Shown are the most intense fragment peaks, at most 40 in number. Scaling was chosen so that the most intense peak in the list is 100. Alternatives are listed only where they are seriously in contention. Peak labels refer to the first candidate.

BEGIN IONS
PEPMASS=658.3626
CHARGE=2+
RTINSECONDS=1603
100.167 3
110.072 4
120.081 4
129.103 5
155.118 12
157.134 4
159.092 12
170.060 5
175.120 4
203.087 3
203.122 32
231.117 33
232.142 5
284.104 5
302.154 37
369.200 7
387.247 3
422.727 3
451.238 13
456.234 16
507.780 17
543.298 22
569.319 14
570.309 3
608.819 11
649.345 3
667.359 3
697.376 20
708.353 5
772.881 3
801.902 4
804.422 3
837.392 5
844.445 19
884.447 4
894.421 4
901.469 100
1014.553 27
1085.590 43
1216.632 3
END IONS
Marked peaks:
y1	175.12
y2	232.14
y3	369.20
y4	456.23
y5	569.32
y6	697.38
y7	844.45
y7(2+)	422.73
y8	901.47
y8(2+)	451.24
y9	1014.55
y9(2+)	507.78
y10	1085.59
y10(2+)	543.30
y11	1216.63
y11(2+)	608.82
b2	231.12
b3	302.15
y8-17	884.45
a2	203.12
prec-18(2+)	649.35
int MA	203.09
Imm-H	110.07
Imm-F	120.08
Best hit: VMALGFQLSHGR 0.90
Precursor mass error: +18.2 ppm | Explained intensity: 85% | Source protein: Fructose-1,6-bisphosphate aldolase/phosphatase (fbp, Q6M0F4) | Measured neutral mass: 1314.711 Da

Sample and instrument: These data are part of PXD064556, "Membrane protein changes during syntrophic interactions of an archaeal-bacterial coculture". Organisms in this study: Nitratidesulfovibrio vulgaris str. Hildenborough and Methanococcus maripaludis S2. The sample was digested using trypsin. Acquisition: HCD on Orbitrap Exploris 480.